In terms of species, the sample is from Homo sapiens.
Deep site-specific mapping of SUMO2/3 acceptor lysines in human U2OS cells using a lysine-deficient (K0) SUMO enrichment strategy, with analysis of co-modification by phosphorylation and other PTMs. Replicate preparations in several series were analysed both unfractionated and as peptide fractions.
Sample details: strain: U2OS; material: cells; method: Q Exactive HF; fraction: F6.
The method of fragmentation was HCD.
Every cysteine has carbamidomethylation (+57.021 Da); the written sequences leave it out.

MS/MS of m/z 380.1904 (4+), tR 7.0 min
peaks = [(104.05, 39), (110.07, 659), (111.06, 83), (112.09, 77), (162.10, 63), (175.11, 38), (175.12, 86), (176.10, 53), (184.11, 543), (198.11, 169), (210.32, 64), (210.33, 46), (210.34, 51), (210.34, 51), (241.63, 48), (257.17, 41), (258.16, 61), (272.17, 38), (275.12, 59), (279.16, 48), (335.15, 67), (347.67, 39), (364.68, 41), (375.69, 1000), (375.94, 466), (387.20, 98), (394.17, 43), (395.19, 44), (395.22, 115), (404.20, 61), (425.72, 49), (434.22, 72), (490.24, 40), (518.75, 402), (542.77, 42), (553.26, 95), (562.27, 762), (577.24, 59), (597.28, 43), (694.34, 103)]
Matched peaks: 175.12 -> y1, 335.15 -> y2, 434.22 -> y3, 597.28 -> y4, 694.34 -> y5, 347.67 -> y5++, 425.72 -> y6++, 490.24 -> y7++, 518.75 -> y8++, 562.27 -> y9++, 258.16 -> b2, 395.22 -> b3, 198.11 -> b3++, 241.63 -> b4++, 542.77 -> b9++, 553.26 -> y9-H2O++, 404.20 -> b7-NH3++, 375.69 -> precursor-H2O++++, 375.94 -> precursor-NH3++++, 110.07 -> imm H, 112.09 -> imm R-NH3
Proposed sequence: RTHSGERPYVCR
Certainty: 0.99
Could also be: none
PTMs: only the fixed ones
Formula: C62H100N24O19S
Mass error: +0.5 ppm
Matched intensity: 75%
Cleavages seen: 10 of 11
Measured neutral mass: 1516.732 Da
Residues whose order the peaks leave open: R1-T2